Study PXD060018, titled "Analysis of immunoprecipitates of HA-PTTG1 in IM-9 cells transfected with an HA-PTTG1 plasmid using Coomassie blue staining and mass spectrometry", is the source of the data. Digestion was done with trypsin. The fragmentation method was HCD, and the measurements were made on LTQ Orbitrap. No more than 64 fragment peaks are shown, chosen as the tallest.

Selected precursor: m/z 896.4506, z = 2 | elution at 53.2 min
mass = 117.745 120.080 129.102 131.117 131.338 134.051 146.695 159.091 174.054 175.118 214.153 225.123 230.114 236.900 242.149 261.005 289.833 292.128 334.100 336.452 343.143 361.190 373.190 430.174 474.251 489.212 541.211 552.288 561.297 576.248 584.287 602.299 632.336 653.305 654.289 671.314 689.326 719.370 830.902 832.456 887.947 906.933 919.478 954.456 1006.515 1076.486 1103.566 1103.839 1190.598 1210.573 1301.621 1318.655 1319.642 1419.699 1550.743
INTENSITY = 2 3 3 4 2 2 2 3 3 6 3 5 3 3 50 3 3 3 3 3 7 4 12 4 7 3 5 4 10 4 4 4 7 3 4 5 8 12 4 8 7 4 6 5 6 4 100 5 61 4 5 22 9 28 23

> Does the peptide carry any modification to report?
No, nothing to report.

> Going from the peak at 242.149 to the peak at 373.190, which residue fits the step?
The two peaks differ by 131.041; this matches methionine (M), residue mass 131.040.

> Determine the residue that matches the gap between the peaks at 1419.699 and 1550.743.
The gap equals 131.044 and corresponds to methionine (M), which has a residue mass of 131.040.

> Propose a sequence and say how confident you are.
{"IQMTQSPSSLSASLGER": "99%"}

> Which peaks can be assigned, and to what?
{"y1+ +R": 175.118, "y5+": 561.297, "y6+ +A": 632.336, "y7+ +S": 719.370, "y8+ +L": 832.456, "y9+ +S": 919.478, "y10+ +S": 1006.515, "y11+ +P": 1103.566, "y11++": 552.288, "y12+ +S": 1190.598, "y14+ +TQ": 1419.699, "y15+ +M": 1550.743, "b2+ +IQ": 242.149, "b3+ +M": 373.190, "b5+ +TQ": 602.299, "b6+ +S": 689.326, "y16-H2O++": 830.902, "b2-NH3+": 225.123, "b5-H2O+": 584.287, "b6-H2O+": 671.314, "a2+": 214.153, "int(TQ)": 230.114, "int(QMTQ)": 489.212}

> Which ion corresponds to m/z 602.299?
The peak at m/z 602.299 is assigned to b5+, which represents the first 5 residues (IQMTQ), charge 1+.

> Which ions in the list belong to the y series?
y1, y5, y6, y7, y8, y9, y10, y11, y12, y14 and y15.

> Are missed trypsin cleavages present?
The peptide contains none.